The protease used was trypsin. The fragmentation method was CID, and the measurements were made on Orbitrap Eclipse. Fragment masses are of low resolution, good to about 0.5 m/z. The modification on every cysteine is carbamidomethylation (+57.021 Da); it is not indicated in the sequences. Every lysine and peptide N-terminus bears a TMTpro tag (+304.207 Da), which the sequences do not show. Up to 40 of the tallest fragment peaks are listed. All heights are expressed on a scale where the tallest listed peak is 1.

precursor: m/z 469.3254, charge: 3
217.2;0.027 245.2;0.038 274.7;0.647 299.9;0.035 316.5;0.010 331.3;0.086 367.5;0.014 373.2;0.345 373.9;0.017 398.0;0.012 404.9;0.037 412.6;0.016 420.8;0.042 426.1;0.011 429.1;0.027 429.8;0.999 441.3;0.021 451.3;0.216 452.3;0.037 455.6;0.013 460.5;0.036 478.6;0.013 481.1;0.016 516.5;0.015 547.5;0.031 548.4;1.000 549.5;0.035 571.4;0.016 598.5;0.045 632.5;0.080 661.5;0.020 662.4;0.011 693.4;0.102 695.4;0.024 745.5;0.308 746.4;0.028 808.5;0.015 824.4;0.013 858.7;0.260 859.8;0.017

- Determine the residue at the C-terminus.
  K = lysine.

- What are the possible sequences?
  ITILLPK (very high, 98%)

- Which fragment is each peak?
  451.3 y1
548.4 y2
274.7 y2^2+
331.3 y3^2+
632.5 b3
745.5 b4
373.2 b4^2+
858.7 b5
429.8 b5^2+
420.8 b5-18^2+
452.3 y1 isotope
549.5 y2 isotope
746.4 b4 isotope
859.8 b5 isotope

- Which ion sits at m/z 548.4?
  m/z 548.4 is due to y2, that is, the last 2 residues (PK), charge 1+.